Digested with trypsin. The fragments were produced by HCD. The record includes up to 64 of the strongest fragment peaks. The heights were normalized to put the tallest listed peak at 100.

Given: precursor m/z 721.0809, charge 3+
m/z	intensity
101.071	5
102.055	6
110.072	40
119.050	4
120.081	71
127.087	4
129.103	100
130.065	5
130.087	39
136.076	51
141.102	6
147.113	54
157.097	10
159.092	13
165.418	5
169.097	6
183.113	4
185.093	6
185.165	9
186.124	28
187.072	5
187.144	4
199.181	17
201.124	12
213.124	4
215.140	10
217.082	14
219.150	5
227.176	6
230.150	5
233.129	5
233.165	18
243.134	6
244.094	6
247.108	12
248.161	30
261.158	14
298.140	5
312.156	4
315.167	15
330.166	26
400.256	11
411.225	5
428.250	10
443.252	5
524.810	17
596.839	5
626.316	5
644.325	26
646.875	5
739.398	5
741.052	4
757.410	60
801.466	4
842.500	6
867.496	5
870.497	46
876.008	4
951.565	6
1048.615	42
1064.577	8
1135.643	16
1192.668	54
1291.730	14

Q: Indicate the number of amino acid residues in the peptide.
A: The peptide has 20 residues.

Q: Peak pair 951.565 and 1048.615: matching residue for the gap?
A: The residue matching the gap of 97.050 is proline (P), residue mass 97.053.

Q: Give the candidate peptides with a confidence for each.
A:
* KGEISELLVGSPSIRALYTK (high, 99%)

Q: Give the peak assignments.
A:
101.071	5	?
102.055	6	imm. E
110.072	40	?
119.050	4	?
120.081	71	?
127.087	4	?
129.103	100	y1-H2O
130.065	5	?
130.087	39	y1-NH3
136.076	51	imm. Y
141.102	6	?
147.113	54	y1
157.097	10	internal VG
159.092	13	?
165.418	5	?
169.097	6	b2-NH3
183.113	4	internal IS-H2O
185.093	6	internal SP
185.165	9	?
186.124	28	b2
187.072	5	internal GE
187.144	4	?
199.181	17	internal LL-CO
201.124	12	internal IS
213.124	4	?
215.140	10	internal EI-CO
217.082	14	internal SE
219.150	5	?
227.176	6	internal LL
230.150	5	y2-H2O
233.129	5	?
233.165	18	?
243.134	6	internal EI
244.094	6	?
247.108	12	?
248.161	30	y2
261.158	14	?
298.140	5	b3-NH3
312.156	4	internal EIS-H2O
315.167	15	b3
330.166	26	internal EIS
400.256	11	a4
411.225	5	y3
428.250	10	b4
443.252	5	internal ISEL
524.810	17	y9^2
596.839	5	y11^2
626.316	5	b6-H2O
644.325	26	b6
646.875	5	?
739.398	5	b7-H2O
741.052	4	?
757.410	60	b7
801.466	4	?
842.500	6	a8
867.496	5	y16^2
870.497	46	b8
876.008	4	b17^2
951.565	6	y8
1048.615	42	y9
1064.577	8	?
1135.643	16	y10
1192.668	54	y11
1291.730	14	y12

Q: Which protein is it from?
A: BSD domain-containing protein 1 (Bsdc1, Q80Y55), residues 156 to 175.

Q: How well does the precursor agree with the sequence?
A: The calculated m/z equals 721.0791; accordingly, the error equals +2.5 ppm.

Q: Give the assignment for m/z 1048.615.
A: Ion: y9. m/z: 1048.615. Corresponds to the last 9 residues (PSIRALYTK), charge 1+.

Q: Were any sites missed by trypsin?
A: 2 altogether: after K1 and R15.